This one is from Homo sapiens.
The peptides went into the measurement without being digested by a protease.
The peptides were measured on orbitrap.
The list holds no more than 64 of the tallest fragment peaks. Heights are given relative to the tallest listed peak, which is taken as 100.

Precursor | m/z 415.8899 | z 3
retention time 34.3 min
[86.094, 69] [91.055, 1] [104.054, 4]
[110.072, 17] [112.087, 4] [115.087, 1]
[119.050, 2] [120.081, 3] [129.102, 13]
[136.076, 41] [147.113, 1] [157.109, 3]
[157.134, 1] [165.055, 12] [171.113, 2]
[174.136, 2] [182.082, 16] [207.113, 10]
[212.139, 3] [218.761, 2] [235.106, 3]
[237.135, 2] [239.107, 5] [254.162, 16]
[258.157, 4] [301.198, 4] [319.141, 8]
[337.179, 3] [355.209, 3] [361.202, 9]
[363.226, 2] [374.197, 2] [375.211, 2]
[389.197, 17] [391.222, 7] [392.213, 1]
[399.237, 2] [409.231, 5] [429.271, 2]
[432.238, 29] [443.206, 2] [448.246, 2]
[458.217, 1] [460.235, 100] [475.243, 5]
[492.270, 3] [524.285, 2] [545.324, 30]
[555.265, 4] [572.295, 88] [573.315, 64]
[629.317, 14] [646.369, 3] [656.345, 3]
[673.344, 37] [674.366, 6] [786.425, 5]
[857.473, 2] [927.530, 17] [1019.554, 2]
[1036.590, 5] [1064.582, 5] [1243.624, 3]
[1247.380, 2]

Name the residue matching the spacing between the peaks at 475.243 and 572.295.
Gap: 97.052 | Match: proline (P) | Residue mass: 97.053

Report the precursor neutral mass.
1244.648 Da, calculated as (m/z − 1.00728) × 3.

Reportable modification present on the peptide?
No reportable modification.

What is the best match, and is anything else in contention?
RTMAITPRHY (firm)

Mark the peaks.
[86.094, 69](unknown) [91.055, 1](unknown) [104.054, 4](Imm-M)
[110.072, 17](Imm-H) [112.087, 4](Imm-R-NH3) [115.087, 1](unknown)
[119.050, 2](unknown) [120.081, 3](unknown) [129.102, 13](unknown)
[136.076, 41](Imm-Y) [147.113, 1](unknown) [157.109, 3](unknown)
[157.134, 1](unknown) [165.055, 12](unknown) [171.113, 2](unknown)
[174.136, 2](unknown) [182.082, 16](y1) [207.113, 10](unknown)
[212.139, 3](unknown) [218.761, 2](unknown) [235.106, 3](unknown)
[237.135, 2](unknown) [239.107, 5](unknown) [254.162, 16](int(PR))
[258.157, 4](b2) [301.198, 4](unknown) [319.141, 8](y2)
[337.179, 3](y5²⁺) [355.209, 3](int(TPR)) [361.202, 9](a3)
[363.226, 2](unknown) [374.197, 2](unknown) [375.211, 2](unknown)
[389.197, 17](b3) [391.222, 7](int(PRH)) [392.213, 1](unknown)
[399.237, 2](unknown) [409.231, 5](unknown) [429.271, 2](unknown)
[432.238, 29](a4) [443.206, 2](b4-NH3) [448.246, 2](unknown)
[458.217, 1](y3-NH3) [460.235, 100](b4) [475.243, 5](y3)
[492.270, 3](int(TPRH)) [524.285, 2](b9-NH3²⁺) [545.324, 30](a5)
[555.265, 4](y4-NH3) [572.295, 88](y4) [573.315, 64](b5)
[629.317, 14](unknown) [646.369, 3](a6) [656.345, 3](unknown)
[673.344, 37](y5) [674.366, 6](b6) [786.425, 5](y6)
[857.473, 2](y7) [927.530, 17](b8) [1019.554, 2](unknown)
[1036.590, 5](a9) [1064.582, 5](b9) [1243.624, 3](unknown)
[1247.380, 2](unknown)

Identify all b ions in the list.
b2, b3, b4, b5, b6, b8 and b9.

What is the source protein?
Cytoplasmic dynein 1 heavy chain 1 (DYNC1H1, Q14204), residues 3167 to 3176.

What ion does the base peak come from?
The peak at m/z 460.235 comes from b4, that is, the first 4 residues (RTMA), charge 1+.

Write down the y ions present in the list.
y1, y2, y3, y4, y5, y6 and y7.